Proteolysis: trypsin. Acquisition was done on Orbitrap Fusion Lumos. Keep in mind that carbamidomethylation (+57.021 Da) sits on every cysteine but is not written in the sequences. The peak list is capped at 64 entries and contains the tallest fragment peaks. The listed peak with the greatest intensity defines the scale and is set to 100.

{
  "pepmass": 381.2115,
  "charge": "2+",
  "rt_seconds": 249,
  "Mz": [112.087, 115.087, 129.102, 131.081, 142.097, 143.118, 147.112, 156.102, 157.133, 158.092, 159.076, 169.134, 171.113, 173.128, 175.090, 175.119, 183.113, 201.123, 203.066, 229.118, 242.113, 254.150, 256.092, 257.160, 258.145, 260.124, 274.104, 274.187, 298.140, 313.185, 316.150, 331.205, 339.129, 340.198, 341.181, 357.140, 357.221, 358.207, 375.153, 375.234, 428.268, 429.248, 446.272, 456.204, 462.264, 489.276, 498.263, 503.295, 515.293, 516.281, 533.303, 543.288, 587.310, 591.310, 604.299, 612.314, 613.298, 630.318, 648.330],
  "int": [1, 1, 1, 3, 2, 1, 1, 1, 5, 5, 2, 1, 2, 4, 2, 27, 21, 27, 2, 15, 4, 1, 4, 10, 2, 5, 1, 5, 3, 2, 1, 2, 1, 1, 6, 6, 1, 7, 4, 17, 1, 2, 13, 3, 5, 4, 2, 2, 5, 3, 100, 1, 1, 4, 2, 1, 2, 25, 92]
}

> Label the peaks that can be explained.
175.119 [y1], 274.187 [y2], 375.234 [y3], 446.272 [y4], 533.303 [y5], 648.330 [y6], 229.118 [b2], 316.150 [b3], 158.092 [y1-NH3], 257.160 [y2-NH3], 357.221 [y3-H2O], 358.207 [y3-NH3], 429.248 [y4-NH3], 515.293 [y5-H2O], 516.281 [y5-NH3], 630.318 [y6-H2O], 298.140 [b3-H2O], 201.123 [a2], 131.081 [int(SA-CO)], 159.076 [int(SA)], 203.066 [int(DS)], 242.113 [int(SAT-H2O)], 256.092 [int(DSA-H2O)], 260.124 [int(SAT)], 274.104 [int(DSA)], 375.153 [int(DSAT)], 112.087 [Imm-R-NH3]

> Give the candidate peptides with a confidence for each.
#1 LDSATVR (high, 99%)

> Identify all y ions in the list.
y1, y2, y3, y4, y5 and y6.